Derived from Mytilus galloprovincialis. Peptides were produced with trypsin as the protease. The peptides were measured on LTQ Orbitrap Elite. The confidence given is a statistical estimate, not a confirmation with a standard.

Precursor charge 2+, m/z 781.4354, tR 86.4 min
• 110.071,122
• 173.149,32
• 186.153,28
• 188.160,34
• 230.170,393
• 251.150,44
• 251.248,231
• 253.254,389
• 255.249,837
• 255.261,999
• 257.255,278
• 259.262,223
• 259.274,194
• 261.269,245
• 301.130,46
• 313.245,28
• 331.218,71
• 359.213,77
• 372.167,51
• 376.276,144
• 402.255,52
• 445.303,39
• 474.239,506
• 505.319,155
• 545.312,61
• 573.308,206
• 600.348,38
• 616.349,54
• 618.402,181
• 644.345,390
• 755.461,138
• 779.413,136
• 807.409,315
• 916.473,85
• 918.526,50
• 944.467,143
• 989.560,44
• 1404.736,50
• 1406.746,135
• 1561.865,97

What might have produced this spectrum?
1. (+229.16)-EDVAYHLEK(+229.16) [99%]

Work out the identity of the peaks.
Imm-H 110.071
whole tag 230.170
a1 331.218
b1 359.213
AYH internal 372.167
y1 376.276
b2 474.239
y2 505.319
a3 545.312
b3 573.308
a4 616.349
y3 618.402
b4 644.345
y4 755.461
a5 779.413
b5 807.409
a6 916.473
y5 918.526
b6 944.467
y6 989.560
precursor 1561.865